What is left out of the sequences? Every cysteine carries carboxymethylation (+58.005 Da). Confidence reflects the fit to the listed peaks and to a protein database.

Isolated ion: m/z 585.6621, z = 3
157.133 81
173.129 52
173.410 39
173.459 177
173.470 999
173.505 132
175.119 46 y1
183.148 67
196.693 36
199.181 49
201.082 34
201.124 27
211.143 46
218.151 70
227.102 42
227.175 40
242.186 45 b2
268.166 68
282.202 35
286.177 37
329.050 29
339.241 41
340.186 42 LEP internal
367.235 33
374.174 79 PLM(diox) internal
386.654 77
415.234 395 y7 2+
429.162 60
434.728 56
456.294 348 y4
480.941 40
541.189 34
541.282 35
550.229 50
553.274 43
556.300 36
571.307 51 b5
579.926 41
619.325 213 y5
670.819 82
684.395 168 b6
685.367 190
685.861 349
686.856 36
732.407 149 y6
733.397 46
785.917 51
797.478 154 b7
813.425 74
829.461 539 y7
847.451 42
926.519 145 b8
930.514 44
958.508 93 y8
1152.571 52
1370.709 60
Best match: LKEAELLEPLM(diox)PAIR
Match probability: 0.90
Chemical formula: C78H135N19O24S; Calculated monoisotopic mass: 1753.9648 Da; Error: -0.2 ppm; Explained intensity: 40%; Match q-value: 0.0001; Precursor neutral mass: 1753.964 Da; Order not fixed by the main ion series: L1-K2, E3-E5, P12-I14

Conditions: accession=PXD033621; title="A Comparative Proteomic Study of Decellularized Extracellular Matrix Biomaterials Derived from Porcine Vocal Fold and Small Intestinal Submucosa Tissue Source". Species: Sus scrofa. Conditions of this sample: material: small intestinal submucosa; treatment: decellularized (commercial). Proteolytic enzyme: trypsin. Data acquired on Orbitrap Fusion.